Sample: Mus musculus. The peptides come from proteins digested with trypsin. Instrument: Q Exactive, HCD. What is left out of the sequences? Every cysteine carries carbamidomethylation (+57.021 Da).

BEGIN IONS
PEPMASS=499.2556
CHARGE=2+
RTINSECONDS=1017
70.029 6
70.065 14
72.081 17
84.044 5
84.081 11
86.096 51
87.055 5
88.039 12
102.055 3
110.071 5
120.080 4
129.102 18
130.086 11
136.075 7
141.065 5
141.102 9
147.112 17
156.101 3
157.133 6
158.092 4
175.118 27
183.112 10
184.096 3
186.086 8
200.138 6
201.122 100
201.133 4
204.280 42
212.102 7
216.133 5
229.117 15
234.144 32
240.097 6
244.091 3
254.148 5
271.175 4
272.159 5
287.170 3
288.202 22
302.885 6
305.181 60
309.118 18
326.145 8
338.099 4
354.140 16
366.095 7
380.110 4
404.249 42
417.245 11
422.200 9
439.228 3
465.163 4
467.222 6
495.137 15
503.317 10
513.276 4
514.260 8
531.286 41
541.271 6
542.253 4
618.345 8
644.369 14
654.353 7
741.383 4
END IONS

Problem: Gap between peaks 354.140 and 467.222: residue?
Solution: The observed gap, 113.082, agrees with the residue mass of leucine or isoleucine (L/I), 113.084.

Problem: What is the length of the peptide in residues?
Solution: Residue count: 9.

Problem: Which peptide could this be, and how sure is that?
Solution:
1. (pyro)-QGANINEIR (0.99)

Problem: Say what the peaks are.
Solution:
| m/z | ion |
|---|---|
| 175.118 | y1 |
| 288.202 | y2 |
| 417.245 | y3 |
| 531.286 | y4 |
| 644.369 | y5 |
| 240.097 | b3 |
| 354.140 | b4 |
| 467.222 | b5 |
| 158.092 | y1-NH3 |
| 271.175 | y2-NH3 |
| 513.276 | y4-H2O |
| 514.260 | y4-NH3 |
| 741.383 | y6-NH3 |
| 84.044 | a1 |
| 141.065 | a2 |
| 212.102 | a3 |
| 326.145 | a4 |
| 439.228 | a5 |
| 86.096 | immonium L/I |
| 87.055 | immonium N |
| 102.055 | immonium E |

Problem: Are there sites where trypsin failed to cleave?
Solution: Count: 0.

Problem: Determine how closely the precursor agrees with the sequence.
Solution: The calculated m/z is 499.2567, so the error is -2.2 ppm.

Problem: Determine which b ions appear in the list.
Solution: b3, b4 and b5.

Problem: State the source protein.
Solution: Poly(rC)-binding protein 1 (Pcbp1, P60335), residues 298 to 306.